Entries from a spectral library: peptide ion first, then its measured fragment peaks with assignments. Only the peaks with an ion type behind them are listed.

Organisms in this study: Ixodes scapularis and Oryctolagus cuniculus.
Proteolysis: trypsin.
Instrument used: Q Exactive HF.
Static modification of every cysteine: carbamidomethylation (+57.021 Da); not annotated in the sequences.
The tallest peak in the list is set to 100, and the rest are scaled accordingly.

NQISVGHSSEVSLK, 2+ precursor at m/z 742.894
110.072 15 Imm-H
129.103 26 y1-H2O
130.087 12 y1-NH3
147.114 27 y1
187.109 3 SV internal
225.101 3 b2-H2O
226.084 35 b2-NH3
229.119 3 EV internal
243.110 100 b2
260.197 3 y2
339.169 8 b3-NH3
347.230 12 y3
356.195 27 b3
425.216 11 b4-H2O
443.229 3 b4
446.300 9 y4
621.841 3 y12 2+
662.377 8 y6
734.375 10 precursor-NH3 2+
749.406 20 y7
886.459 14 y8
943.491 39 y9
1042.561 14 y10
1129.592 39 y11
1225.586 3 b12
1242.675 18 y12
Match confidence: 99%

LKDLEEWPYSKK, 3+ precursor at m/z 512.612
129.103 82 y1-H2O
130.087 8 y1-NH3
136.077 9 Imm-Y
147.114 11 y1
159.093 100 Imm-W
198.126 4 SK-H2O internal
201.125 17 DL-CO internal
216.136 19 SK internal
229.120 9 DL internal
233.130 12 PY-CO internal
242.188 5 b2
244.131 4 KD internal
259.095 6 EE internal
261.125 6 PY internal
275.210 5 y2
302.678 6 y5-H2O 2+
311.684 27 y5 2+
348.158 9 PYS internal
357.216 5 b3
358.164 5 DLE internal
362.242 16 y3
396.211 4 y6-NH3 2+
476.255 12 PYSK internal
487.207 8 DLEE internal
525.308 19 y4
599.345 4 b5
604.353 4 y5-H2O
622.360 80 y5
647.824 7 y10 2+
710.378 6 b6-H2O
711.871 7 y11 2+
728.388 17 b6
808.442 8 y6
914.469 4 b7
Match confidence: 99%